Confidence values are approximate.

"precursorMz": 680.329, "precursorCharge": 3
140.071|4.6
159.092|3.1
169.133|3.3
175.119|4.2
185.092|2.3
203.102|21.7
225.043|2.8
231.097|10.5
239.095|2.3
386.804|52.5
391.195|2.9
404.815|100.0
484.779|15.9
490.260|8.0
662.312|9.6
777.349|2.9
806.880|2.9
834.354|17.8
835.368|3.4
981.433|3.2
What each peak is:
y1 +R	175.119
y3 +SE	391.195
y4 +V	490.260
y6 +GD	662.312
y7 +D	777.349
y8 +G	834.354
y9 +F	981.433
y14++	806.880
b2 +TE	231.097
a2	203.102
Best match: TEPVKLEFNFGDGDVSER (secure, 99%)
Calculated monoisotopic mass: 2037.9643 Da
Share of listed intensity explained: 31%
Observed mass: 2037.965 Da

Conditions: Sample origin: Xenopus laevis. The study asks which phosphatase dephosphorylates Arpp19 at serine 109 to release Xenopus oocytes from prophase arrest in response to progesterone, and identifies PP2A-B55δ. Proteomic analysis by LC-MS/MS was used in support of this work. Proteins were proteolysed with trypsin. Measured on Q Exactive Plus.